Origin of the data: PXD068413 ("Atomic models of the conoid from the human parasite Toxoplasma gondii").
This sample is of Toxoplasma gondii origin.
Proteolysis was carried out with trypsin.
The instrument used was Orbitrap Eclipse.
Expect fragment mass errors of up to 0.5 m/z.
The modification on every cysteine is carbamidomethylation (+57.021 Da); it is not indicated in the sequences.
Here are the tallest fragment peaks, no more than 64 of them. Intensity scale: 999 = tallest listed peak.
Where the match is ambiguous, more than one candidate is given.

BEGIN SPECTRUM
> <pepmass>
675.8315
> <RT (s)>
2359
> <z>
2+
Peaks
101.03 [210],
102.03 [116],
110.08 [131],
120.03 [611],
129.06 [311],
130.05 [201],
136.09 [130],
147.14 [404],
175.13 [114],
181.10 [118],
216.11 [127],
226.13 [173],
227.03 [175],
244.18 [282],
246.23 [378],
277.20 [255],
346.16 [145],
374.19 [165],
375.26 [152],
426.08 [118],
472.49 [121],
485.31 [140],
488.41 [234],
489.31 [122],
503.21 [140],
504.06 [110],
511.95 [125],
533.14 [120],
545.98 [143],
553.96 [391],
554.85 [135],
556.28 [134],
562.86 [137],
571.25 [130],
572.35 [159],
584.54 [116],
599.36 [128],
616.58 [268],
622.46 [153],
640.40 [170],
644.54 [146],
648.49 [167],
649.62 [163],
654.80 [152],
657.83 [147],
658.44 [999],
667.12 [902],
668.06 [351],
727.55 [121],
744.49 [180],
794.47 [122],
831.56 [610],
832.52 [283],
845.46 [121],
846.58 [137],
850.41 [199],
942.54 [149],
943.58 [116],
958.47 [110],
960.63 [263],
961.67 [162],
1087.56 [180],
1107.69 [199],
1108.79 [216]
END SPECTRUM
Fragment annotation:
120.03 imm(F)
129.06 y1-H2O
147.14 y1
216.11 a2
226.13 b2-H2O
244.18 b2
246.23 y2
374.19 b3-NH3
488.41 y4
503.21 b4-NH3
616.58 y5
667.12 p-H2O++
744.49 y6
831.56 y7
832.52 y7 13C
845.46 b7-H2O
942.54 y8-H2O
958.47 b8-H2O
960.63 y8
961.67 y8 13C
1087.56 b9-H2O
1107.69 y9
Shortlist:
1) QDFESQQLEVK, probability 99%
Modified residues: none; Chemical formula: C58H91N15O22; Error: +1.6 ppm; Matched intensity: 46%; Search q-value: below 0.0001; Order not fixed by the main ion series: Q1-D2, L8-E9